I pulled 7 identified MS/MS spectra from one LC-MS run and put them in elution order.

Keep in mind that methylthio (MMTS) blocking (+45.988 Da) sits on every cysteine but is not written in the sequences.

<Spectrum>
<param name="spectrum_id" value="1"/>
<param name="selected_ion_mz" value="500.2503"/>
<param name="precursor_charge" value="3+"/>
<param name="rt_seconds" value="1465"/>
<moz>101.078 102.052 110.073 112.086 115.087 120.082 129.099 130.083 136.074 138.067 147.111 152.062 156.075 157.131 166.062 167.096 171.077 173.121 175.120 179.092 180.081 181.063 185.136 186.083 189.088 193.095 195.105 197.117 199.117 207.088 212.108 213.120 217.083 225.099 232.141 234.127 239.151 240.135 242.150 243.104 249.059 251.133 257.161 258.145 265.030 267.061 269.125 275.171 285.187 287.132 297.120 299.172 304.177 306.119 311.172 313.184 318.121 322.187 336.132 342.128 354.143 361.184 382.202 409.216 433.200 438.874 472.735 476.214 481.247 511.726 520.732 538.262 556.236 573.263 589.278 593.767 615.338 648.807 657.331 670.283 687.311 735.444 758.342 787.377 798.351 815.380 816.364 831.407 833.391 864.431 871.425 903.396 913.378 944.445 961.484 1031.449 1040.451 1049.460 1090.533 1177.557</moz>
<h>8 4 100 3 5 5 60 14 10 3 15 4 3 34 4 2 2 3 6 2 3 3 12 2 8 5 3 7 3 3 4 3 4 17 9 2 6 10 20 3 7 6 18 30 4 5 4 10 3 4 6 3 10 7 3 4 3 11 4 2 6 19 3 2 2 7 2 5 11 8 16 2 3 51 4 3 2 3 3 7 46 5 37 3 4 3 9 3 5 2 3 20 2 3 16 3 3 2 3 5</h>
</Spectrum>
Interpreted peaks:
* 147.111 = y1
* 275.171 = y2
* 864.431 = y7
* 961.484 = y8
* 481.247 = y8++
* 1090.533 = y9
* 1177.557 = y10
* 589.278 = y10++
* 438.874 = y11+++
* 322.187 = b3
* 409.216 = b4
* 538.262 = b5
* 257.161 = y2-H2O
* 258.145 = y2-NH3
* 944.445 = y8-NH3
* 472.735 = y8-NH3++
* 648.807 = y11-H2O++
* 304.177 = b3-H2O
* 157.131 = a2
* 336.132 = int. HSE-H2O
* 354.143 = int. HSE
* 110.073 = Imm-H
* 112.086 = Imm-R-NH3
* 120.082 = Imm-F
Top hit: AIHSEPNFRGDQK (99%)
Modified residues: none
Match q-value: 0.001
Measured neutral mass: 1497.729 Da
Order not shown by the fragments: A1-I2, N7-D11

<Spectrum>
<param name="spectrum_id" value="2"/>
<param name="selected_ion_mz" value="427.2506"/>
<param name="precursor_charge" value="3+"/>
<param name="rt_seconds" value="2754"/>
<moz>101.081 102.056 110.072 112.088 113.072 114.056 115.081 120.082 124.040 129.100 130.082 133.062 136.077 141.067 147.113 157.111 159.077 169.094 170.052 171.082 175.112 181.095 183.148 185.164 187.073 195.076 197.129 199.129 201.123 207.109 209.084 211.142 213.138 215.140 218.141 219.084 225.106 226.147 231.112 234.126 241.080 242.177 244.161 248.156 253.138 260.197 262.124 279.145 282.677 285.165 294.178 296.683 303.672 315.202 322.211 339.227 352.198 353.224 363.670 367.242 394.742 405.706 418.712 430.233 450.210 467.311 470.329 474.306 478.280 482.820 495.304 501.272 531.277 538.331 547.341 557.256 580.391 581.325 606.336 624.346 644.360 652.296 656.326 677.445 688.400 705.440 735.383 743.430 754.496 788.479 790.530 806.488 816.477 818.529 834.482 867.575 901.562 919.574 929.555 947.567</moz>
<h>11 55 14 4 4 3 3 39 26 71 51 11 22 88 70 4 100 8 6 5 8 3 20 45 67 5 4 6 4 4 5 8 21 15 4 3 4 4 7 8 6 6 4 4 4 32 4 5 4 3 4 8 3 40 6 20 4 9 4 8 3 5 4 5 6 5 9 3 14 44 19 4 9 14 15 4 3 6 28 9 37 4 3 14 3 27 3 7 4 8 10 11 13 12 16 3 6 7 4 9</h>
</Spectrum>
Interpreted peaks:
* 147.113 = y1
* 260.197 = y2
* 470.329 = y4
* 754.496 = y6
* 867.575 = y7
* 482.820 = y8++
* 547.341 = y9++
* 187.073 = b2
* 405.706 = b7++
* 474.306 = y8-NH3++
* 538.331 = y9-H2O++
* 159.077 = a2
* 495.304 = int. PLRQ
* 705.440 = int. PLRQPI
* 102.056 = Imm-E
* 112.088 = Imm-R-NH3
Top hit: GEEPLRQPIIK (99%)
Modified residues: none
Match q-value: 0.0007
Measured neutral mass: 1278.730 Da
Order not shown by the fragments: G1-E2, R6-Q7, P8-I9

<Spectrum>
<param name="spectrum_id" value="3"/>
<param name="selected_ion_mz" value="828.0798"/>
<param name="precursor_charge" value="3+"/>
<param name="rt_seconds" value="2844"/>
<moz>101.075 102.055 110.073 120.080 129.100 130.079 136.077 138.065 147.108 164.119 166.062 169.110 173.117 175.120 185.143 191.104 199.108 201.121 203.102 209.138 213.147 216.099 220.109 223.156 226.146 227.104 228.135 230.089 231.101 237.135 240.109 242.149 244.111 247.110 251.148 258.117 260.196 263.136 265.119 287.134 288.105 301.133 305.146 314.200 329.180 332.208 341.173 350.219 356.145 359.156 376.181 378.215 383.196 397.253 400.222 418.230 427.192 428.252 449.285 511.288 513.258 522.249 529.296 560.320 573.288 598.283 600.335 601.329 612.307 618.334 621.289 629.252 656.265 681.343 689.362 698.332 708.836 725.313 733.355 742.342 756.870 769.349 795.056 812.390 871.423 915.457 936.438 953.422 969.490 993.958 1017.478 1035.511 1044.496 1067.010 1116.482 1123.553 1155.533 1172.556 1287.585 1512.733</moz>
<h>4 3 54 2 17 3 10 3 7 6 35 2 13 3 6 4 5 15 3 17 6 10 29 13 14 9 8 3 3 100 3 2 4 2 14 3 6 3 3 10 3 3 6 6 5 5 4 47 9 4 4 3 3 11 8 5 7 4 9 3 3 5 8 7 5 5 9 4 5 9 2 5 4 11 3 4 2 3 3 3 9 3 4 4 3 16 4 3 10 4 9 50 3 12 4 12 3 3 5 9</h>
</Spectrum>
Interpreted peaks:
* 260.196 = y2
* 397.253 = y3
* 560.320 = y4
* 689.362 = y5
* 915.457 = y7
* 1044.496 = y8
* 1172.556 = y9
* 1287.585 = y10
* 1512.733 = y12
* 756.870 = y12++
* 1017.478 = y16++
* 1067.010 = y17++
* 1123.553 = y18++
* 795.056 = y19+++
* 237.135 = b2
* 350.219 = b3
* 449.285 = b4
* 1155.533 = y9-NH3
* 812.390 = y13-NH3++
* 332.208 = b3-H2O
* 209.138 = a2
* 199.108 = int. EP-CO
* 223.156 = int. HI-CO
* 227.104 = int. EP
* 247.110 = int. YT-H2O
* 251.148 = int. HI
* 265.119 = int. YT
* 356.145 = int. EPE
* 359.156 = int. TEQ
* 598.283 = int. PKDQE
* 656.265 = int. PEEYH
* 769.349 = int. PEEYHI
* 102.055 = Imm-E
* 110.073 = Imm-H
* 136.077 = Imm-Y
Top hit: VHIVYTEQPKDQEPEEYHIK (99%)
Modified residues: none
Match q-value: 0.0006
Protein match: Pit2 protein (M1CGN0)
Position in protein: 15-34
Measured neutral mass: 2481.218 Da
Order not shown by the fragments: Y5-Q8, P9-K10, P14-E15, I19-K20

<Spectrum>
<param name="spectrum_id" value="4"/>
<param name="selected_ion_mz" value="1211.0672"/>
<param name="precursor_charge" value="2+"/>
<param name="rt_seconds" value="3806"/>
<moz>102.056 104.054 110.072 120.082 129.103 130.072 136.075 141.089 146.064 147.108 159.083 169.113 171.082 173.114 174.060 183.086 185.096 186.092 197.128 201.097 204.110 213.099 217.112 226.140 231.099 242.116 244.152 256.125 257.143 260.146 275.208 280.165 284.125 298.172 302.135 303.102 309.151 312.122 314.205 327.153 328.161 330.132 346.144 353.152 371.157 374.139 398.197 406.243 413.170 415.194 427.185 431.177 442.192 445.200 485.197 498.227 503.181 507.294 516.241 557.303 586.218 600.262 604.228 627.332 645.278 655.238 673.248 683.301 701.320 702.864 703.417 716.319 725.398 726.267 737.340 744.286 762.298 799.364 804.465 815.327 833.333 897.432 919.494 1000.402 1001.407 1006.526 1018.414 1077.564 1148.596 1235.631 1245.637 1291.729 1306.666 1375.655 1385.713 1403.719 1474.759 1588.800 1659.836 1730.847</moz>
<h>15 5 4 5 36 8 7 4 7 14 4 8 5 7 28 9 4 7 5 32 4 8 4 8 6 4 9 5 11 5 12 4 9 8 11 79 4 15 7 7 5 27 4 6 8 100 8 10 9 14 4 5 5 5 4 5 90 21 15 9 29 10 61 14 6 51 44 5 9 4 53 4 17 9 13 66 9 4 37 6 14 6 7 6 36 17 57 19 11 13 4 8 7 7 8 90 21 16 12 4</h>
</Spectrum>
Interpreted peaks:
* 275.208 = y2
* 507.294 = y4
* 703.417 = y6
* 804.465 = y7
* 919.494 = y8
* 1006.526 = y9
* 1077.564 = y10
* 1148.596 = y11
* 1235.631 = y12
* 1306.666 = y13
* 1403.719 = y14
* 1474.759 = y15
* 1588.800 = y16
* 1659.836 = y17
* 174.060 = b1
* 303.102 = b2
* 374.139 = b3
* 503.181 = b4
* 604.228 = b5
* 762.298 = b7
* 833.333 = b8
* 1018.414 = b10
* 129.103 = y1-H2O
* 1385.713 = y14-H2O
* 586.218 = b5-H2O
* 673.248 = b6-H2O
* 744.286 = b7-H2O
* 815.327 = b8-H2O
* 1000.402 = b10-H2O
* 146.064 = a1
* 346.144 = a3
* 197.128 = int. PV
* 231.099 = int. ET
* 284.125 = int. AET-H2O
* 302.135 = int. AET
* 312.122 = int. EAE-H2O
* 328.161 = int. AANA
* 330.132 = int. EAE
* 431.177 = int. EAET
* 102.056 = Imm-E
* 104.054 = Imm-M
Top hit: [+42.0106]-MEAETSAANAPASAASDTPVTMKK (99%)
Modified residues: acetylation on the N-terminus
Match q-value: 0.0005
Protein match: UspA domain-containing protein (KY290_001198, A0ABQ7WLJ6)
Position in protein: 1-24
Measured neutral mass: 2420.120 Da
Order not shown by the fragments: S6-A7, P19-V20, T21-M22

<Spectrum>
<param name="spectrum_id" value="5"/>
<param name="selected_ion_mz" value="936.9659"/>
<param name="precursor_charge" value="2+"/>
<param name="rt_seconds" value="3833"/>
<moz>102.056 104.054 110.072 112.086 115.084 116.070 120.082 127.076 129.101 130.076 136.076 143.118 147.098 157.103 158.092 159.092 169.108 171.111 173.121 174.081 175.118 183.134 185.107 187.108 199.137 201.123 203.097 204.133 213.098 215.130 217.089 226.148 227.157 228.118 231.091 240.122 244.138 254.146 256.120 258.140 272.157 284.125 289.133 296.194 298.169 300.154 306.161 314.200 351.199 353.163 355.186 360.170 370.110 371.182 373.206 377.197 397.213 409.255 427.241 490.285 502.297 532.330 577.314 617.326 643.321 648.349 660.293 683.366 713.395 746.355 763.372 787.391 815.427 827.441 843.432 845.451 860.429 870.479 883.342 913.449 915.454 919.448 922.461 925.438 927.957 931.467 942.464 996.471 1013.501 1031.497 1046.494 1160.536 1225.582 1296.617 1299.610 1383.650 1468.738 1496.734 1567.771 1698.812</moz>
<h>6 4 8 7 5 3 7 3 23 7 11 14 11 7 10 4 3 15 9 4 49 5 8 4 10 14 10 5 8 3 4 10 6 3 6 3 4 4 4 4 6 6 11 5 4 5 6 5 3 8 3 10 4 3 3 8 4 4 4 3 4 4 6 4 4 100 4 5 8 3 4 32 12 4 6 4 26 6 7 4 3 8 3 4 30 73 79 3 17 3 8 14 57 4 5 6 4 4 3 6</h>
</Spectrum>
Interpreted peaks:
* 175.118 = y1
* 306.161 = y2
* 377.197 = y3
* 490.285 = y4
* 577.314 = y5
* 648.349 = y6
* 763.372 = y7
* 860.429 = y8
* 931.467 = y9
* 1046.494 = y10
* 1160.536 = y11
* 787.391 = y15++
* 171.111 = b2
* 300.154 = b3
* 713.395 = b7
* 827.441 = b8
* 942.464 = b9
* 1013.501 = b10
* 1225.582 = b12
* 1296.617 = b13
* 1383.650 = b14
* 1496.734 = b15
* 1567.771 = b16
* 1698.812 = b17
* 158.092 = y1-NH3
* 289.133 = y2-NH3
* 360.170 = y3-NH3
* 746.355 = y7-NH3
* 913.449 = y9-H2O
* 1299.610 = y12-NH3
* 1468.738 = y14-H2O
* 925.438 = b9-NH3
* 996.471 = b10-NH3
* 143.118 = a2
* 272.157 = a3
* 927.957 = prec-H2O++
* 201.123 = int. SI
* 284.125 = int. DAP
* 102.056 = Imm-E
* 104.054 = Imm-M
* 112.086 = Imm-R-NH3
Top hit: GLESGLRNDAPDASIAMR (99%)
Modified residues: none
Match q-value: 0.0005
Measured neutral mass: 1871.917 Da
Order not shown by the fragments: G1-L2, S4-R7

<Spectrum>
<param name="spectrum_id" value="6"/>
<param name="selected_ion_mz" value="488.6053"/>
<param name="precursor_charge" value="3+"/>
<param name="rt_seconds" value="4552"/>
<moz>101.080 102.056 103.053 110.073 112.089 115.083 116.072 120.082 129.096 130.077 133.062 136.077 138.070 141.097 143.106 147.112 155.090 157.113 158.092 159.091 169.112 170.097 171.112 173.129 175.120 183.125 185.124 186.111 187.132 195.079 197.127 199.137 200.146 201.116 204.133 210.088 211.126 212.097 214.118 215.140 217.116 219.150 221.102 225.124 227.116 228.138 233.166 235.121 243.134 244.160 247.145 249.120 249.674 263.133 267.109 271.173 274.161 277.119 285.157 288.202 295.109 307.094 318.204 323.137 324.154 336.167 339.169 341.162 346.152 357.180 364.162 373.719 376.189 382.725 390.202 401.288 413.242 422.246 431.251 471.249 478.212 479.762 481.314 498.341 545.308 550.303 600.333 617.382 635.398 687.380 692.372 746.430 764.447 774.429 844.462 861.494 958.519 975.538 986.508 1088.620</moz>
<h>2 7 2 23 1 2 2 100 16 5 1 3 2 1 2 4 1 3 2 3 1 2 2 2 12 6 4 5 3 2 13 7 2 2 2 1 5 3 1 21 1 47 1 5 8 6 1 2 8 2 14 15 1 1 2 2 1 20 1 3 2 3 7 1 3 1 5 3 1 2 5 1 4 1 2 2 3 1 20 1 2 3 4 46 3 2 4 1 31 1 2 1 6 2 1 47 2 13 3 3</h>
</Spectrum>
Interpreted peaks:
* 175.120 = y1
* 288.202 = y2
* 401.288 = y3
* 498.341 = y4
* 249.674 = y4++
* 635.398 = y5
* 318.204 = y5++
* 764.447 = y6
* 382.725 = y6++
* 861.494 = y7
* 431.251 = y7++
* 975.538 = y8
* 1088.620 = y9
* 247.145 = b2
* 376.189 = b3
* 158.092 = y1-NH3
* 271.173 = y2-NH3
* 481.314 = y4-NH3
* 746.430 = y6-H2O
* 373.719 = y6-H2O++
* 844.462 = y7-NH3
* 422.246 = y7-H2O++
* 958.519 = y8-NH3
* 479.762 = y8-NH3++
* 600.333 = y10-H2O++
* 219.150 = a2
* 215.140 = int. EI-CO
* 225.124 = int. EI-H2O
* 235.121 = int. HP
* 243.134 = int. EI
* 267.109 = int. EH
* 277.119 = int. FE
* 339.169 = int. EIN-H2O
* 346.152 = int. PEH-H2O
* 357.180 = int. EIN
* 364.162 = int. PEH
* 390.202 = int. FEI
* 687.380 = int. PEHPII
* 102.056 = Imm-E
* 110.073 = Imm-H
* 112.089 = Imm-R-NH3
* 120.082 = Imm-F
Top hit: VFEINPEHPIIR (99%)
Modified residues: none
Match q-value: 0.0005
Measured neutral mass: 1462.794 Da
Order not shown by the fragments: V1-F2

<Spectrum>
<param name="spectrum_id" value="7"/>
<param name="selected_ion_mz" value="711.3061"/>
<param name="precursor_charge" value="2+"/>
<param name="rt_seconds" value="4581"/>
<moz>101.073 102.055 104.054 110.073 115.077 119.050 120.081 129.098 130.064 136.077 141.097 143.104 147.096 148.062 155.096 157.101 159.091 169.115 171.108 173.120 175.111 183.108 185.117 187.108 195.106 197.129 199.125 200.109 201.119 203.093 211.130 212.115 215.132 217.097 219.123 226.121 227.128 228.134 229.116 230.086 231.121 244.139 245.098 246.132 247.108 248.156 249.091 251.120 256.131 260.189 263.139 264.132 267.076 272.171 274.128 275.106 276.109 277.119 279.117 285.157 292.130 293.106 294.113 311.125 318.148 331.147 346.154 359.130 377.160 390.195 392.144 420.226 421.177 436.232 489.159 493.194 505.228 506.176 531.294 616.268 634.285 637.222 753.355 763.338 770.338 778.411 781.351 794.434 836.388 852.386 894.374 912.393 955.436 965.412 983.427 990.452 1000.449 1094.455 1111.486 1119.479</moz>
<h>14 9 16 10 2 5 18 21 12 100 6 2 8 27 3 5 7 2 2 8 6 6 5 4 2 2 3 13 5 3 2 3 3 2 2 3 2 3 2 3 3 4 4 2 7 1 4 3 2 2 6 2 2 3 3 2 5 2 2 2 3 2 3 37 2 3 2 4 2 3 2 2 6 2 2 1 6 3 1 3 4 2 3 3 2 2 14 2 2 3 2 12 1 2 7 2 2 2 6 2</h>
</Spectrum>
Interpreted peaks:
* 148.062 = y1
* 311.125 = y2
* 634.285 = b5
* 781.351 = b6
* 912.393 = b7
* 983.427 = b8
* 1111.486 = b9
* 421.177 = y3-H2O
* 493.194 = y4-NH3
* 616.268 = b5-H2O
* 763.338 = b6-H2O
* 894.374 = b7-H2O
* 965.412 = b8-H2O
* 1094.455 = b9-NH3
* 753.355 = a6
* 955.436 = a8
* 251.120 = int. FM-CO
* 264.132 = int. QY-CO
* 277.119 = int. EF
* 279.117 = int. FM
* 292.130 = int. QY
* 331.147 = int. MAQ
* 392.144 = int. DEF
* 102.055 = Imm-E
* 104.054 = Imm-M
* 120.081 = Imm-F
* 136.077 = Imm-Y
Top hit: KFNDEFMAQYE (99%)
Modified residues: none
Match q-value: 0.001
Protein match: Alanine-2-oxoglutarate aminotransferase 1 (M1BCN2)
Position in protein: 75-85
Measured neutral mass: 1420.598 Da
Order not shown by the fragments: K1-E5

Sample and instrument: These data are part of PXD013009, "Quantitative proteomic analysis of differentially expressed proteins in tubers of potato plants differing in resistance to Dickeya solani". The sample derives from Solanum tuberosum. Lyophilized tuber tissue solubilized in ammonium bicarbonate/SDS, acetone precipitated, Lys-C and trypsin digested; nanoACQUITY BEH C18 nano-LC (5-35% acetonitrile, 180 min) coupled to Q Exactive, data-dependent MS/MS. Experimental condition: material: tuber tissue. The protein sample was treated with trypsin for digestion. Spectra were acquired on Q Exactive.